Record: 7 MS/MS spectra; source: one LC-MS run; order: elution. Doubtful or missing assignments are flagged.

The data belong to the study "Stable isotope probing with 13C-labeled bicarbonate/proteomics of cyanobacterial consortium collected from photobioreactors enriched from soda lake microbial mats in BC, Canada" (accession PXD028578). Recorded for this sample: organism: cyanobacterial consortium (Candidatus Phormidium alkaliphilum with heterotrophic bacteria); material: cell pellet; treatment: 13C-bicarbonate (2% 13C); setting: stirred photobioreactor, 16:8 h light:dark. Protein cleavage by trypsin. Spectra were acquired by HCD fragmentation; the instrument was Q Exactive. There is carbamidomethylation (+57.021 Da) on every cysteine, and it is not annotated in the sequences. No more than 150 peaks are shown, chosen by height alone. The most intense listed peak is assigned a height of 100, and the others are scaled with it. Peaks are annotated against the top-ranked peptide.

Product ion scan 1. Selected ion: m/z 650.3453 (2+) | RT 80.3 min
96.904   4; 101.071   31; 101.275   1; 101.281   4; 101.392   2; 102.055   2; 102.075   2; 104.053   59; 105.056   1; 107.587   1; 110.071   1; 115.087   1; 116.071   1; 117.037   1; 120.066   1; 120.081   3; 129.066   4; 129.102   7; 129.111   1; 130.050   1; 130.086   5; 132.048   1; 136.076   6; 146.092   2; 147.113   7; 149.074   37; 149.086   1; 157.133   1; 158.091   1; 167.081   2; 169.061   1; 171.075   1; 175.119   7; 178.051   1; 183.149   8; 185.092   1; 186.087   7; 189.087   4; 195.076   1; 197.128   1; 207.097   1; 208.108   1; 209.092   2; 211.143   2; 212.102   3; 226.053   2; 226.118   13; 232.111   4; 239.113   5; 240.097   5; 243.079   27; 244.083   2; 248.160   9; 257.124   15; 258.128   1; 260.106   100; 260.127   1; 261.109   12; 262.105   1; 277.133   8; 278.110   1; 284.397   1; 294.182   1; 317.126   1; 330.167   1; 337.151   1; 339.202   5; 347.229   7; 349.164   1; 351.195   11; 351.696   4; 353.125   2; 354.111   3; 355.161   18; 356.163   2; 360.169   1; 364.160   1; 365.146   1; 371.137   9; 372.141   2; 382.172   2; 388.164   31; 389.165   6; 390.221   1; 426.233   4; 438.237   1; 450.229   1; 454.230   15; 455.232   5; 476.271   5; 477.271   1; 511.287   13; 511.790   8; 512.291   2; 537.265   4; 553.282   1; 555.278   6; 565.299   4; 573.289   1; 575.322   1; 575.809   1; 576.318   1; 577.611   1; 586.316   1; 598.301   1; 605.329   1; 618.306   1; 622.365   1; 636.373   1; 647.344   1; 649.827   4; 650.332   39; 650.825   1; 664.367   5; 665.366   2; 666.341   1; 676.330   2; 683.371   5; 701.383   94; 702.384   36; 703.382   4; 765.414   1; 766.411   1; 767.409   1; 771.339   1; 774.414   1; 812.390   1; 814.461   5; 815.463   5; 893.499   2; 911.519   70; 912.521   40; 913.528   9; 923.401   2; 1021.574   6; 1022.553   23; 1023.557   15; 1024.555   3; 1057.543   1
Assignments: [(101.071, "imm. Q"), (102.055, "imm. E"), (104.053, "imm. M"), (105.056, "imm. M isotope"), (129.102, "y_1-H2O"), (130.086, "y_1-NH3"), (147.113, "y_1"), (183.149, "internal PI-CO"), (211.143, "internal PI"), (226.118, "internal QP"), (232.111, "a_2"), (243.079, "b_2-NH3"), (244.083, "b_2-NH3 isotope"), (248.160, "y_2"), (257.124, "internal QQ"), (258.128, "internal QQ isotope"), (260.106, "b_2"), (261.109, "b_2 isotope"), (330.167, "internal EVT"), (337.151, "internal PQE-H2O"), (339.202, "internal QPI"), (347.229, "y_3"), (351.195, "y_6²⁺"), (351.696, "y_6²⁺ isotope"), (355.161, "internal PQE"), (356.163, "internal PQE isotope"), (360.169, "a_3"), (371.137, "b_3-NH3"), (372.141, "b_3-NH3 isotope"), (388.164, "b_3"), (389.165, "b_3 isotope"), (454.230, "internal PQEV"), (455.232, "internal PQEV isotope"), (476.271, "y_4"), (477.271, "y_4 isotope"), (511.287, "y_9-H2O²⁺"), (511.790, "y_9-H2O²⁺ isotope"), (512.291, "y_9-H2O²⁺ 2nd isotope"), (555.278, "internal PQEVT"), (565.299, "internal PIPQE"), (575.322, "y_10-H2O²⁺"), (575.809, "y_10-NH3²⁺"), (586.316, "y_5-H2O"), (598.301, "b_5"), (664.367, "internal PIPQEV"), (665.366, "internal PIPQEV isotope"), (683.371, "y_6-H2O"), (701.383, "y_6"), (702.384, "y_6 isotope"), (703.382, "y_6 2nd isotope"), (814.461, "y_7"), (815.463, "y_7 isotope"), (911.519, "y_8"), (912.521, "y_8 isotope"), (913.528, "y_8 2nd isotope"), (1021.574, "y_9-H2O"), (1022.553, "y_9-NH3"), (1023.557, "y_9-NH3 isotope"), (1024.555, "y_9-NH3 2nd isotope")]
Interpretation: MQQPIPQEVTK at M+1
P(correct): 99%
Calculated mass: 1297.6700 Da

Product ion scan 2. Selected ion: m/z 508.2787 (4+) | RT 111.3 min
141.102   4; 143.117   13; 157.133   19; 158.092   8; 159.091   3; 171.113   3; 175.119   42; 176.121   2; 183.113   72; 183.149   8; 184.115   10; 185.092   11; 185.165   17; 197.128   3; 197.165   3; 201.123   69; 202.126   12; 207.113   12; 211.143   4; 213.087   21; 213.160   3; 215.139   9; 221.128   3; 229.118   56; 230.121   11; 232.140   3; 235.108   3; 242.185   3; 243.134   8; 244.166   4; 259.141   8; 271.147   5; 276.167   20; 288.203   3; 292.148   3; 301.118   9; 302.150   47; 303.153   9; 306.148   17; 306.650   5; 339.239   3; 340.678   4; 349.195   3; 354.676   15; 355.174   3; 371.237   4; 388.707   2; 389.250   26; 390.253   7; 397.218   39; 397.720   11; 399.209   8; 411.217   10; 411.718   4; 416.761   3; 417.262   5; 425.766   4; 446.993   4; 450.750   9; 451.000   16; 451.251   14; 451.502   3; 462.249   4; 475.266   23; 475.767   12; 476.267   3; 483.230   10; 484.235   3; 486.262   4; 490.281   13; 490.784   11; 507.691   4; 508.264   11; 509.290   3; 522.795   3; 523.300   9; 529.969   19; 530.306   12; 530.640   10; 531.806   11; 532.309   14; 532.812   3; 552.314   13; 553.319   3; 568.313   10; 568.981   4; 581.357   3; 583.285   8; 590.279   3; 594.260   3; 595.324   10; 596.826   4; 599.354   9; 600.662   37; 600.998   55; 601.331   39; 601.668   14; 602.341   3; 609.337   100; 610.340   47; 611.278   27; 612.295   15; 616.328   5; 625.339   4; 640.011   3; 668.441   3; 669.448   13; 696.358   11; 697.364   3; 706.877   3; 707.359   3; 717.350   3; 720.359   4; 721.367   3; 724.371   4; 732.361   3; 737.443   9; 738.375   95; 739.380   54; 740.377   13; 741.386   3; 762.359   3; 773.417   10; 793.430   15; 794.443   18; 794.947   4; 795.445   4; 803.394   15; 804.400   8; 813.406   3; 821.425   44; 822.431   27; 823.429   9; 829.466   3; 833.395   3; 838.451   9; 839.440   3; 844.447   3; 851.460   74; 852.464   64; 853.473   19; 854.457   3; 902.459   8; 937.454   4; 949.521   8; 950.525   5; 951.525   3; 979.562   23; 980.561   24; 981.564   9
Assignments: [(158.092, "y_1-NH3"), (175.119, "y_1"), (176.121, "y_1 isotope"), (183.149, "internal PL-CO"), (185.092, "internal DP-CO"), (197.128, "internal LT-H2O"), (201.123, "a_2"), (202.126, "a_2 isotope"), (211.143, "internal PL"), (213.087, "internal DP"), (215.139, "internal LT"), (229.118, "b_2"), (230.121, "b_2 isotope"), (242.185, "internal LK"), (243.134, "internal IE"), (259.141, "y_2-NH3"), (276.167, "y_2"), (339.239, "internal PLK"), (371.237, "y_3-H2O"), (389.250, "y_3"), (390.253, "y_3 isotope"), (399.209, "internal NRQ"), (450.750, "y_15⁴⁺"), (451.000, "y_15⁴⁺ isotope"), (451.251, "y_15⁴⁺ 2nd isotope"), (451.502, "y_15⁴⁺ 3rd isotope"), (483.230, "internal PDNR"), (484.235, "internal PDNR isotope"), (490.281, "y_8²⁺"), (490.784, "y_8²⁺ isotope"), (529.969, "y_13³⁺"), (530.306, "y_13³⁺ isotope"), (530.640, "y_13³⁺ 2nd isotope"), (552.314, "y_4"), (553.319, "y_4 isotope"), (568.313, "y_14³⁺"), (600.662, "y_15³⁺"), (600.998, "y_15³⁺ isotope"), (601.331, "y_15³⁺ 2nd isotope"), (601.668, "y_15³⁺ 3rd isotope"), (609.337, "y_5"), (610.340, "y_5 isotope"), (720.359, "y_6-H2O"), (721.367, "y_6-H2O isotope"), (738.375, "y_6"), (739.380, "y_6 isotope"), (740.377, "y_6 2nd isotope"), (741.386, "y_6 3rd isotope"), (794.443, "y_13²⁺"), (794.947, "y_13²⁺ isotope"), (795.445, "y_13²⁺ 2nd isotope"), (851.460, "y_7"), (852.464, "y_7 isotope"), (853.473, "y_7 2nd isotope"), (979.562, "y_8"), (980.561, "y_8 isotope"), (981.564, "y_8 2nd isotope")]
Interpretation: LDPDNRQPLKIEGYLTR at M+2
P(correct): 99%
Calculated mass: 2027.0800 Da

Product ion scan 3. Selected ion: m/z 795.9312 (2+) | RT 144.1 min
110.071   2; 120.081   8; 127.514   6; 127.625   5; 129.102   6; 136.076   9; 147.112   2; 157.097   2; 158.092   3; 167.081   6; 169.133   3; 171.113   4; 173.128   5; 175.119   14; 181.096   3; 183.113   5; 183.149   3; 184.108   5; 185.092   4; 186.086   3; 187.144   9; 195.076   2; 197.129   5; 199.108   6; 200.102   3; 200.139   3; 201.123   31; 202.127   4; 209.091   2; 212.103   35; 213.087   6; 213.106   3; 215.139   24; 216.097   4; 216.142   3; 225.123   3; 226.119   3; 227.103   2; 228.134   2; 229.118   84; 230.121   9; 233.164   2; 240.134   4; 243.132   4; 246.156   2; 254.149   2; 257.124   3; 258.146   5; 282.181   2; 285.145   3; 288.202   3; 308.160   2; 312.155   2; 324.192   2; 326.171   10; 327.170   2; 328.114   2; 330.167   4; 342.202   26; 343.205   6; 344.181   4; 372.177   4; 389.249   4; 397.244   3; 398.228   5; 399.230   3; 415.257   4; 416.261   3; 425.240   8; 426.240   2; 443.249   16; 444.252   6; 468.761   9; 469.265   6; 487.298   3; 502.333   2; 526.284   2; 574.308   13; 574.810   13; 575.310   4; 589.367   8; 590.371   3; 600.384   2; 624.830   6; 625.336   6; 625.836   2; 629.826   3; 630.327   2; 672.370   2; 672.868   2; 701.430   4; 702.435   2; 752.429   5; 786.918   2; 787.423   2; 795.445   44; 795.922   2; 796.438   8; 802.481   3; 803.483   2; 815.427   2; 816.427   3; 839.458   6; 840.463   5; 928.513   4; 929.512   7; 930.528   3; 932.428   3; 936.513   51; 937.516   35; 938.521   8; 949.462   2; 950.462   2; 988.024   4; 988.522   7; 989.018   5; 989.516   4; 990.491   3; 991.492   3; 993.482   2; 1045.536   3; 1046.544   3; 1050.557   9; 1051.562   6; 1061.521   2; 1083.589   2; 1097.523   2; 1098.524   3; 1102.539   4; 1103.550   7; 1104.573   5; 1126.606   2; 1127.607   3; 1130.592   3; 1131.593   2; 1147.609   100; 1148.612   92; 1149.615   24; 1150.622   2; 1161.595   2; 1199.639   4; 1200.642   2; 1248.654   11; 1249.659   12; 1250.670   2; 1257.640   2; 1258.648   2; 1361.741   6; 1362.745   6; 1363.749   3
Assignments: [(136.076, "imm. Y"), (157.097, "internal PS-CO"), (158.092, "y_1-NH3"), (167.081, "internal PS-H2O"), (171.113, "internal TP-CO"), (175.119, "y_1"), (181.096, "internal TP-H2O"), (184.108, "internal PN-CO"), (185.092, "internal PS"), (187.144, "internal LT-CO"), (197.129, "internal LT-H2O"), (199.108, "internal TP"), (201.123, "a_2"), (202.127, "a_2 isotope"), (212.103, "internal PN"), (213.106, "internal PN isotope"), (215.139, "internal LT"), (216.142, "internal LT isotope"), (225.123, "internal EL-H2O"), (229.118, "b_2"), (230.121, "b_2 isotope"), (243.132, "internal EL"), (288.202, "y_2"), (324.192, "b_3-H2O"), (326.171, "internal ELT-H2O"), (342.202, "b_3"), (343.205, "b_3 isotope"), (344.181, "internal ELT"), (389.249, "y_3"), (415.257, "a_4"), (425.240, "b_4-H2O"), (426.240, "b_4-H2O isotope"), (443.249, "b_4"), (444.252, "b_4 isotope"), (468.761, "y_8²⁺"), (469.265, "y_8²⁺ isotope"), (502.333, "y_4"), (574.308, "y_10²⁺"), (574.810, "y_10²⁺ isotope"), (575.310, "y_10²⁺ 2nd isotope"), (589.367, "y_5"), (590.371, "y_5 isotope"), (624.830, "y_11²⁺"), (625.336, "y_11²⁺ isotope"), (625.836, "y_11²⁺ 2nd isotope"), (672.370, "y_12-H2O²⁺"), (672.868, "y_12-H2O²⁺ isotope"), (752.429, "y_6"), (786.918, "p-NH3²⁺"), (787.423, "p-NH3²⁺ isotope"), (839.458, "y_7"), (840.463, "y_7 isotope"), (936.513, "y_8"), (937.516, "y_8 isotope"), (938.521, "y_8 2nd isotope"), (1050.557, "y_9"), (1051.562, "y_9 isotope"), (1130.592, "y_10-NH3"), (1131.593, "y_10-NH3 isotope"), (1147.609, "y_10"), (1148.612, "y_10 isotope"), (1149.615, "y_10 2nd isotope"), (1150.622, "y_10 3rd isotope"), (1248.654, "y_11"), (1249.659, "y_11 isotope"), (1250.670, "y_11 2nd isotope"), (1361.741, "y_12"), (1362.745, "y_12 isotope"), (1363.749, "y_12 2nd isotope")]
Interpretation: VELTPNPSYSLTLR at M+1
P(correct): 99%
Calculated mass: 1588.8461 Da

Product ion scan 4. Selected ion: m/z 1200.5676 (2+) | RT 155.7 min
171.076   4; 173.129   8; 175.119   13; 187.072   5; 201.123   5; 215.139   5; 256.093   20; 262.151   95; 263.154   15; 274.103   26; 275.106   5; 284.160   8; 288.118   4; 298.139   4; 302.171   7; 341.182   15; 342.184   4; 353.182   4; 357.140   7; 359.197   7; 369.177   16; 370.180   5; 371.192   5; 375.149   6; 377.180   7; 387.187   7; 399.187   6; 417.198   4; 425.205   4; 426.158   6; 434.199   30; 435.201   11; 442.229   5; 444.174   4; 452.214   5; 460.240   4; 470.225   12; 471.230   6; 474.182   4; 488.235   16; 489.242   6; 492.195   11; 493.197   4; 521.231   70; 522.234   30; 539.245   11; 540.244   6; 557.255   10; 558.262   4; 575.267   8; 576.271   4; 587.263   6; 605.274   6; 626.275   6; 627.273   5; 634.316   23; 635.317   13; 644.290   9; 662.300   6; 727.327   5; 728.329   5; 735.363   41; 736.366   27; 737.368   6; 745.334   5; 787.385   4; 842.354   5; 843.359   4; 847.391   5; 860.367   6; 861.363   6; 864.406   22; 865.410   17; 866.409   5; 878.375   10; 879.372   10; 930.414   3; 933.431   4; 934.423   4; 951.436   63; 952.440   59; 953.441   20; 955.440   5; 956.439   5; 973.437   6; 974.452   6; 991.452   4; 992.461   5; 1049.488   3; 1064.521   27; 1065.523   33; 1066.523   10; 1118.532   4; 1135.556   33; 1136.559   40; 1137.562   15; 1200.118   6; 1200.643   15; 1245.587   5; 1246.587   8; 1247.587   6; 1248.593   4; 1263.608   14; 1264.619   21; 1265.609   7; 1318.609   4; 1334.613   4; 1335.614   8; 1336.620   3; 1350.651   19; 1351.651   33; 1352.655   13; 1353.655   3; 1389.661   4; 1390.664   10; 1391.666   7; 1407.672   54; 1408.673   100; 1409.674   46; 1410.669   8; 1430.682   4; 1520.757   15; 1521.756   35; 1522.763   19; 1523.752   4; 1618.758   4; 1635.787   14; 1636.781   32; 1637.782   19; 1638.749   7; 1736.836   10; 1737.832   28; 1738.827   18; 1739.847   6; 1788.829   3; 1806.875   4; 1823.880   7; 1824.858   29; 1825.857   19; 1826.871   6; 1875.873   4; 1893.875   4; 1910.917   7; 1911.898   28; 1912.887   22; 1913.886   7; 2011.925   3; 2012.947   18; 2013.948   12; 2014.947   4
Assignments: [(173.129, "internal SI-CO"), (175.119, "y_1"), (187.072, "b_2"), (201.123, "internal SI"), (215.139, "internal IT"), (256.093, "b_3-H2O"), (262.151, "y_2"), (263.154, "y_2 isotope"), (274.103, "b_3"), (275.106, "b_3 isotope"), (284.160, "internal SIT-H2O"), (302.171, "internal SIT"), (369.177, "b_4-H2O"), (370.180, "b_4-H2O isotope"), (377.180, "y_3"), (387.187, "b_4"), (417.198, "internal DSIT"), (434.199, "y_4"), (435.201, "y_4 isotope"), (460.240, "a_5"), (470.225, "b_5-H2O"), (471.230, "b_5-H2O isotope"), (488.235, "b_5"), (489.242, "b_5 isotope"), (521.231, "y_5"), (522.234, "y_5 isotope"), (557.255, "b_6-H2O"), (558.262, "b_6-H2O isotope"), (575.267, "b_6"), (576.271, "b_6 isotope"), (634.316, "y_6"), (635.317, "y_6 isotope"), (644.290, "b_7-H2O"), (662.300, "b_7"), (735.363, "y_7"), (736.366, "y_7 isotope"), (737.368, "y_7 2nd isotope"), (745.334, "b_8-H2O"), (860.367, "b_9-H2O"), (861.363, "b_9-H2O isotope"), (864.406, "y_8"), (865.410, "y_8 isotope"), (866.409, "y_8 2nd isotope"), (878.375, "b_9"), (879.372, "b_9 isotope"), (933.431, "y_9-H2O"), (951.436, "y_9"), (952.440, "y_9 isotope"), (953.441, "y_9 2nd isotope"), (991.452, "b_10"), (992.461, "b_10 isotope"), (1064.521, "y_10"), (1065.523, "y_10 isotope"), (1066.523, "y_10 2nd isotope"), (1118.532, "y_11-NH3"), (1135.556, "y_11"), (1136.559, "y_11 isotope"), (1137.562, "y_11 2nd isotope"), (1246.587, "y_12-NH3"), (1247.587, "y_12-NH3 isotope"), (1248.593, "y_12-NH3 2nd isotope"), (1263.608, "y_12"), (1264.619, "y_12 isotope"), (1334.613, "b_14"), (1335.614, "b_14 isotope"), (1336.620, "b_14 2nd isotope"), (1350.651, "y_13"), (1351.651, "y_13 isotope"), (1352.655, "y_13 2nd isotope"), (1353.655, "y_13 3rd isotope"), (1389.661, "y_14-H2O"), (1390.664, "y_14-H2O isotope"), (1391.666, "y_14-H2O 2nd isotope"), (1407.672, "y_14"), (1408.673, "y_14 isotope"), (1409.674, "y_14 2nd isotope"), (1410.669, "y_14 3rd isotope"), (1520.757, "y_15"), (1521.756, "y_15 isotope"), (1522.763, "y_15 2nd isotope"), (1618.758, "y_16-NH3"), (1635.787, "y_16"), (1636.781, "y_16 isotope"), (1637.782, "y_16 2nd isotope"), (1736.836, "y_17"), (1737.832, "y_17 isotope"), (1738.827, "y_17 2nd isotope"), (1893.875, "y_19-NH3"), (2011.925, "y_20")]
Interpretation: ADSITSSTDLGSQALSETLSGDSR at M+2
P(correct): 99%
Calculated mass: 2397.1143 Da

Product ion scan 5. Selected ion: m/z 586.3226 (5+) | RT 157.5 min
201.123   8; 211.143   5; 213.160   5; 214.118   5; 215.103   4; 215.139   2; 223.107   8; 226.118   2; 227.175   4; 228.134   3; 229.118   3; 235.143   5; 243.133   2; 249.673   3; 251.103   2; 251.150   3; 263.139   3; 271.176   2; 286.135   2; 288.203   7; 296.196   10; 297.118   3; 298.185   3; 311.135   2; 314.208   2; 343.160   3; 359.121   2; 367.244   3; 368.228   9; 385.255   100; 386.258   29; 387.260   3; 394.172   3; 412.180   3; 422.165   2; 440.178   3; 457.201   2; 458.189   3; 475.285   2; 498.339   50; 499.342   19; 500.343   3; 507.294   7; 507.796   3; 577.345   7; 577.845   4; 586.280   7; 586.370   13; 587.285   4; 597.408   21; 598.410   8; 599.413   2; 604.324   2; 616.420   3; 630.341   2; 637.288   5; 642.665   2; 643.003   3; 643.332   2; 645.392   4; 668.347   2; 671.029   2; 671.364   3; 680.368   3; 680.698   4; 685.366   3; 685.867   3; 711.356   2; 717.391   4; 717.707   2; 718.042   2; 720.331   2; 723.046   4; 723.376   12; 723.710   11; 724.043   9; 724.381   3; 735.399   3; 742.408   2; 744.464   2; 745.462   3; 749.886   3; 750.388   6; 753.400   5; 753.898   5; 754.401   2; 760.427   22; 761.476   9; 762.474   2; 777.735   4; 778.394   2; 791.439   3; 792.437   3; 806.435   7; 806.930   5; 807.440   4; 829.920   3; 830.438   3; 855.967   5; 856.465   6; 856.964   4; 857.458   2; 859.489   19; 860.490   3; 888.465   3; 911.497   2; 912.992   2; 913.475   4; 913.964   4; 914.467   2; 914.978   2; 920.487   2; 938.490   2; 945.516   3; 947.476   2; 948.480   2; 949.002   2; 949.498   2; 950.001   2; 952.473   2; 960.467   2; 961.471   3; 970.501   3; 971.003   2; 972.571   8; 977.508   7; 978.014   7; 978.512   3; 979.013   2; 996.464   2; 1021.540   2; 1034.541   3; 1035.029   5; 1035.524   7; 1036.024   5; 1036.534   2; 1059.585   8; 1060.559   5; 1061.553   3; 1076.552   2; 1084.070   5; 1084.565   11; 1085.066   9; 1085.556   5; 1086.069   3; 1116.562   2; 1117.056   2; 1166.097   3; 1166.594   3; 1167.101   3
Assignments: [(201.123, "internal LS"), (211.143, "internal LP"), (213.160, "internal VL"), (215.103, "b_2"), (215.139, "internal LE-CO"), (227.175, "internal II"), (228.134, "internal NL"), (229.118, "internal EV"), (235.143, "internal YV-CO"), (243.133, "internal LE"), (249.673, "y_4²⁺"), (251.150, "internal HI"), (263.139, "internal YV"), (271.176, "y_2-NH3"), (288.203, "y_2"), (311.135, "b_4-H2O"), (343.160, "internal GGEV"), (359.121, "internal N(deam)GGE"), (367.244, "y_3-H2O"), (368.228, "y_3-NH3"), (385.255, "y_3"), (386.258, "y_3 isotope"), (387.260, "y_3 2nd isotope"), (440.178, "b_5-H2O"), (458.189, "b_5"), (498.339, "y_4"), (499.342, "y_4 isotope"), (500.343, "y_4 2nd isotope"), (597.408, "y_5"), (598.410, "y_5 isotope"), (599.413, "y_5 2nd isotope"), (642.665, "b_18³⁺"), (643.003, "b_18³⁺ isotope"), (643.332, "b_18³⁺ 2nd isotope"), (680.368, "b_19³⁺"), (680.698, "b_19³⁺ isotope"), (720.331, "internal PHENLE"), (723.376, "b_20³⁺"), (723.710, "b_20³⁺ isotope"), (724.043, "b_20³⁺ 2nd isotope"), (724.381, "b_20³⁺ 3rd isotope"), (777.735, "b_21³⁺"), (1084.565, "b_20²⁺"), (1085.066, "b_20²⁺ isotope"), (1166.097, "b_21²⁺"), (1166.594, "b_21²⁺ isotope"), (1167.101, "b_21²⁺ 2nd isotope")]
Interpretation: VN(deam)GGEVLSTHIIARPHENLEYVLPIR
P(correct): 35%

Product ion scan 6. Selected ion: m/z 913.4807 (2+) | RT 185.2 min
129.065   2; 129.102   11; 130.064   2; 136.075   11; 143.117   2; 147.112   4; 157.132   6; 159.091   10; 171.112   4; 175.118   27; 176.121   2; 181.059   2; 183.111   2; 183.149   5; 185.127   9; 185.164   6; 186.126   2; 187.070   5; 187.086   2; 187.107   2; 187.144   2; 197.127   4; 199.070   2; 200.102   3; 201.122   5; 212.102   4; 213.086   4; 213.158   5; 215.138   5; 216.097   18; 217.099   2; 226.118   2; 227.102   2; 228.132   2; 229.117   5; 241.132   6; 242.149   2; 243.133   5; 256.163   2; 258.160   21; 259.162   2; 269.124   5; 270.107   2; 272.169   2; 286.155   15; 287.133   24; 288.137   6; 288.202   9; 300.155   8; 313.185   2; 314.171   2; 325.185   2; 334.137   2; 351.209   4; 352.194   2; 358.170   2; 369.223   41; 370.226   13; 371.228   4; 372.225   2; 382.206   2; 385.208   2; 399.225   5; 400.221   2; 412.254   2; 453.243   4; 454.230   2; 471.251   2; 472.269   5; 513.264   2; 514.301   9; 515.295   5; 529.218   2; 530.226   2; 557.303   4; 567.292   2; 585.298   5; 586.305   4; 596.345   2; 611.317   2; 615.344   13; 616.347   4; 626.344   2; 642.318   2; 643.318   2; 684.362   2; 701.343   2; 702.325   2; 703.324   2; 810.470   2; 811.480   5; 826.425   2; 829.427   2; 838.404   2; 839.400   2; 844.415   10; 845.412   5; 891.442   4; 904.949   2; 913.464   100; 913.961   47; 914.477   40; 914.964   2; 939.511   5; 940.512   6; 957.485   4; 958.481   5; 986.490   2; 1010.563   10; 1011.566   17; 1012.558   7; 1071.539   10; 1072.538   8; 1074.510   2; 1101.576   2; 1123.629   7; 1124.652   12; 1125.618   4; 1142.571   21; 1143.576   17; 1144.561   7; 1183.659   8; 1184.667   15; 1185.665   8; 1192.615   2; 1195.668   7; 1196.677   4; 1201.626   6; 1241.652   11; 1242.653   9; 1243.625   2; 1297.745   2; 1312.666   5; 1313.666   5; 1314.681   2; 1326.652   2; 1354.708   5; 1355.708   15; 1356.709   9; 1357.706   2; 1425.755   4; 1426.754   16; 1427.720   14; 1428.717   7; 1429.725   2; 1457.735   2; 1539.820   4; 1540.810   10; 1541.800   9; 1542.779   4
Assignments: [(175.118, "y_1"), (176.121, "y_1 isotope"), (199.070, "b_2-NH3"), (216.097, "b_2"), (217.099, "b_2 isotope"), (256.163, "internal ALA"), (269.124, "b_3-H2O"), (270.107, "b_3-NH3"), (272.169, "y_2"), (287.133, "b_3"), (288.137, "b_3 isotope"), (313.185, "internal QAL"), (314.171, "internal IAE"), (352.194, "y_3-NH3"), (369.223, "y_3"), (370.226, "y_3 isotope"), (371.228, "y_3 2nd isotope"), (372.225, "a_4"), (382.206, "b_4-H2O"), (385.208, "internal AIAE"), (400.221, "b_4"), (453.243, "b_5-H2O"), (454.230, "b_5-NH3"), (471.251, "b_5"), (702.325, "b_7"), (811.480, "y_7"), (904.949, "p-NH3²⁺"), (940.512, "y_8"), (1011.566, "y_9"), (1124.652, "y_10"), (1195.668, "y_11"), (1196.677, "y_11 isotope"), (1326.652, "b_13-H2O"), (1355.708, "y_12"), (1356.709, "y_12 isotope"), (1357.706, "y_12 2nd isotope"), (1426.754, "y_13"), (1457.735, "b_14"), (1539.820, "y_14")]
Interpretation: SQALACAIAETLN(deam)IPPR
P(correct): 90%
Calculated mass: 1824.9404 Da

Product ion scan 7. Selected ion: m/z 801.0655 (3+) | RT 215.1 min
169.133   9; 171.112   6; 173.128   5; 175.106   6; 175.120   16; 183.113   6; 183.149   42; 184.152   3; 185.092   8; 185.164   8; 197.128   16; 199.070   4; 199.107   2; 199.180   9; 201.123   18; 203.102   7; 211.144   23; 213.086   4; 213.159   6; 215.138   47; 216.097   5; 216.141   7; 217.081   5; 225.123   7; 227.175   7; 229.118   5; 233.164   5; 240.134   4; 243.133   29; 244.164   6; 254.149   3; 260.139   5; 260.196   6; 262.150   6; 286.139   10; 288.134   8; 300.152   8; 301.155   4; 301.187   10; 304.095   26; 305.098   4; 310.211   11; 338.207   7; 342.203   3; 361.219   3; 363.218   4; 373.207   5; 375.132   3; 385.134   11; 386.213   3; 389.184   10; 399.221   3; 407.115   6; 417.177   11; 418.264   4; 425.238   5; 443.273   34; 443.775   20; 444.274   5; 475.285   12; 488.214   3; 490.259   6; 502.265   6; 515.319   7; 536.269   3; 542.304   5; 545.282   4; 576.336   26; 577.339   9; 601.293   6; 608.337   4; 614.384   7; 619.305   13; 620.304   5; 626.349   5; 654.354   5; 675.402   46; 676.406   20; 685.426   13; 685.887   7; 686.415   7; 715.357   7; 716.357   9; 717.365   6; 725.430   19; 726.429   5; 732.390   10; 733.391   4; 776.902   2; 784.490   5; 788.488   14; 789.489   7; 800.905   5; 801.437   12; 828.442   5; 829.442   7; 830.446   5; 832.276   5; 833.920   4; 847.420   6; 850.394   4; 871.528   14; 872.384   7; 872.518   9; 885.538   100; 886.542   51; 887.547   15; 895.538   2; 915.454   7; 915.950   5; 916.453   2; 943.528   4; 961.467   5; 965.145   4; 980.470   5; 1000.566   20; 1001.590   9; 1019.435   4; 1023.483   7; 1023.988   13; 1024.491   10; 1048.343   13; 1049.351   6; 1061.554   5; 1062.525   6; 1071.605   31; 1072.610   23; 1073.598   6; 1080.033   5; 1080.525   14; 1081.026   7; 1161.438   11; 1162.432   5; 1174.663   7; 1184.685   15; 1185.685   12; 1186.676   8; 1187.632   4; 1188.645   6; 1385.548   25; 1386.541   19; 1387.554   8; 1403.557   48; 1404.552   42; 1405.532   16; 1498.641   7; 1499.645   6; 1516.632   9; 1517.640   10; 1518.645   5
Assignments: [(201.123, "y_4-NH3²⁺"), (215.138, "a_2"), (216.097, "internal GSA"), (216.141, "a_2 isotope"), (225.123, "b_2-H2O"), (243.133, "b_2"), (260.196, "y_2"), (310.211, "internal PIV"), (338.207, "y_7²⁺"), (407.115, "internal PGD(na)D"), (417.177, "internal DFPG"), (418.264, "y_4"), (425.238, "b_4-H2O"), (443.273, "y_9²⁺"), (443.775, "y_9²⁺ isotope"), (444.274, "y_9²⁺ 2nd isotope"), (475.285, "y_5"), (576.336, "y_6"), (577.339, "y_6 isotope"), (654.354, "y_13²⁺"), (675.402, "y_7"), (676.406, "y_7 isotope"), (788.488, "y_8"), (789.489, "y_8 isotope"), (833.920, "y_16²⁺"), (850.394, "b_7"), (885.538, "y_9"), (886.542, "y_9 isotope"), (887.547, "y_9 2nd isotope"), (915.454, "y_17²⁺"), (915.950, "y_17²⁺ isotope"), (916.453, "y_17²⁺ 2nd isotope"), (1023.483, "y_19²⁺"), (1023.988, "y_19²⁺ isotope"), (1024.491, "y_19²⁺ 2nd isotope"), (1080.033, "y_20²⁺"), (1385.548, "b_12-H2O"), (1386.541, "b_12-H2O isotope"), (1387.554, "b_12-H2O 2nd isotope"), (1403.557, "b_12"), (1404.552, "b_12 isotope"), (1498.641, "b_13-H2O"), (1499.645, "b_13-H2O isotope"), (1516.632, "b_13"), (1517.640, "b_13 isotope"), (1518.645, "b_13 2nd isotope")]
Interpretation: ELLSEYDFPGDDIPIVTGSALK plus a sodium ion in place of a proton (+21.982 Da), site not determined
P(correct): 90%